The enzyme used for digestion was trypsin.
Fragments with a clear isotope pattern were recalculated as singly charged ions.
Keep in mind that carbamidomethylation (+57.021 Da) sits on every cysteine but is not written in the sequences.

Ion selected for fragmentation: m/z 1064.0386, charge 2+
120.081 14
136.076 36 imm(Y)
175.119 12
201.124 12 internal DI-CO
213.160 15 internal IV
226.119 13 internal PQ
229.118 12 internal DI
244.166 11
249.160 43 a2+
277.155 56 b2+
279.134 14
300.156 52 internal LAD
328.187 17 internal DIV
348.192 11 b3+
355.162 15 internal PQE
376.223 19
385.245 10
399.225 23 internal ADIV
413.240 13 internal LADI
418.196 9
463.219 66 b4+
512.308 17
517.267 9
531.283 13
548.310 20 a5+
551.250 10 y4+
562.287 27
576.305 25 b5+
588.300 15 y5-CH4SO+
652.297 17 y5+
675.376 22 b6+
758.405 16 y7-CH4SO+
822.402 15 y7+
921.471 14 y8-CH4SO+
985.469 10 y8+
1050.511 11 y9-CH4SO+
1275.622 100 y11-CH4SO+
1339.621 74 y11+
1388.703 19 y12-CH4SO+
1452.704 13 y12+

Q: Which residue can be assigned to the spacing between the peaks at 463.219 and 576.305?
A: The interval measures 113.086 and matches leucine or isoleucine (L/I), residue mass 113.084.

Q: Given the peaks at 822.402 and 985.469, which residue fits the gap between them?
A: Difference 163.067, in line with tyrosine (Y) (residue mass 163.063).

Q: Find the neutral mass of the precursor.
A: That works out to 2126.063 Da: (m/z − 1.00728) × 2.

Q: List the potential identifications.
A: YLADIVIPQEYGLTM(+15.99)QEK
P(correct): 99%

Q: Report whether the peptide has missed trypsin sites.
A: No.

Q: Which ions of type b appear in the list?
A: b2, b3, b4, b5 and b6.

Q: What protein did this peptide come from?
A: Inositol hexakisphosphate and diphosphoinositol-pentakisphosphate kinase (LOC118266837, A0A9R0E4Z7, Spodoptera frugiperda), residues 786 to 803; it is shared, with other genes numbering 2.

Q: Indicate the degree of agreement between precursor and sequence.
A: Calculated m/z: 1064.0376; error: +1.0 ppm.